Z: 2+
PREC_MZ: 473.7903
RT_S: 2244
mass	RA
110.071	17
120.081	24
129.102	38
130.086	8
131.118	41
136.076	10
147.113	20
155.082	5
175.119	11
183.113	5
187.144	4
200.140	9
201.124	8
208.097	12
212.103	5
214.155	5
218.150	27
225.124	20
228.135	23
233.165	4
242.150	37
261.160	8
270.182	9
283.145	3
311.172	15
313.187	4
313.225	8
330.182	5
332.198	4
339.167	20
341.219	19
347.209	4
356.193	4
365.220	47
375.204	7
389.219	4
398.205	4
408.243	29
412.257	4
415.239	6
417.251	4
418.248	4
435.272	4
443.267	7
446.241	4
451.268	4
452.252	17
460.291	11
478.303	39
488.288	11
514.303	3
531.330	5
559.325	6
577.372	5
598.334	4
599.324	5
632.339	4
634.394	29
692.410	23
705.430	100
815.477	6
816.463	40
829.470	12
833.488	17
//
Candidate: QLNLLFAK, probability 50%; alternatively LQNLLFAK, probability 45%
These differ by one swap of neighbours.
Observed mass: 945.566 Da
Fragment assignments under the best match:
147.113 y1+
218.150 y2+
365.220 y3+
478.303 y4+
705.430 y6+
242.150 b2+
356.193 b3+
129.102 y1-H2O+
130.086 y1-NH3+
200.140 y2-H2O+
201.124 y2-NH3+
347.209 y3-H2O+
460.291 y4-H2O+
225.124 b2-NH3+
339.167 b3-NH3+
451.268 b4-H2O+
452.252 b4-NH3+
214.155 a2+
228.135 int(LN)
233.165 int(LF-CO)
261.160 int(LF)
332.198 int(LFA)
341.219 int(LNL)
488.288 int(NLLF)
120.081 Imm-F

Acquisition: Biological source: Homo sapiens. Sample details: strain: HEK293T; material: cells; genotype: overexpression of Flag-tagged Amuc_2172; treatment: bait: Flag-Amuc_2172; extract: anti-Flag immunoprecipitation. The protein sample was treated with trypsin for digestion. Peptides were fragmented with HCD and the spectra were recorded on Orbitrap Fusion Lumos.